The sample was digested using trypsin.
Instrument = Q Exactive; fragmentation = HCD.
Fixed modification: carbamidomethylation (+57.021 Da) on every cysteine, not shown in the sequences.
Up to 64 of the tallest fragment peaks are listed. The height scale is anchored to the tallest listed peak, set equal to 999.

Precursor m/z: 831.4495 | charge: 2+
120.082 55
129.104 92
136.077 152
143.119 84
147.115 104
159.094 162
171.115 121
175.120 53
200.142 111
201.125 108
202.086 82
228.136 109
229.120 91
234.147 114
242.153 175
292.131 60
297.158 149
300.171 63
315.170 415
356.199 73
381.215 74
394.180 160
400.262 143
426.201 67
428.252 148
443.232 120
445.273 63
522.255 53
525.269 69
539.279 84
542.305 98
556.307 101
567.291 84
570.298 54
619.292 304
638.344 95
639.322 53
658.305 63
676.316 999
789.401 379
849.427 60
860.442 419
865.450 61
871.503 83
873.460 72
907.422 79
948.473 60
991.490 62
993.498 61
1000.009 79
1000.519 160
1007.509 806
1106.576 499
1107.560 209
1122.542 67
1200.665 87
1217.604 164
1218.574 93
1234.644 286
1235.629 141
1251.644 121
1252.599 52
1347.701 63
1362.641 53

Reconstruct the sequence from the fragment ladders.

The uncharged mass of the precursor at m/z 831.4495 (2+) is 1660.884 Da.

With water plus a proton (19.018) as the starting point, the y ladder from the C-terminus reads:
y1 147.115: +128.097 = K
y2 234.147: +87.032 = S
y3 394.180: +160.033 = C(+57.02)
y5 619.292: +225.112 = a gap consistent with P + Q
y6 676.316: +57.024 = G
y7 789.401: +113.085 = L/I
y8 860.442: +71.041 = A
y9 1007.509: +147.067 = F
y10 1106.576: +99.067 = V
y11 1234.644: +128.068 = Q
Remaining mass between the last y ion and MH+: 427.25 = unidentified residues

The b ladder begins at 1.007 (a proton) and is read from the N-terminus:
b2 201.125: +200.118 = a gap consistent with L/I + S, or T + V
b3 315.170: +114.045 = N
b4 428.252: +113.082 = L/I
b5 556.307: +128.055 = Q

From these steps alone: {200.118}NLQVFALG{225.112}CSK. Leu and Ile weigh the same, so both are written L.

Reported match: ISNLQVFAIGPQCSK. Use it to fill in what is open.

- IS: calculated 200.116, observed 200.118
- PQ: calculated 225.111, observed 225.112
Whole peptide: calculated 1660.861 Da, measured 1660.884.

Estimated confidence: 99%
Fragment ions: 120.082 is F immonium; 129.104 is y1-H2O; 143.119 is internal IG-CO; 147.115 is y1; 171.115 is internal IG; 200.142 is internal NL-CO; 201.125 is b2; 202.086 is internal SN; 228.136 is internal NL; 234.147 is y2; 242.153 is internal LQ; 297.158 is b3-H2O; 315.170 is b3; 356.199 is internal NLQ; 394.180 is y3; 400.262 is a4; 428.252 is b4; 443.232 is internal SNLQ; 556.307 is b5; 619.292 is y5; 658.305 is y6-H2O; 676.316 is y6; 789.401 is y7; 860.442 is y8; 1007.509 is y9; 1106.576 is y10; 1217.604 is y11-NH3; 1234.644 is y11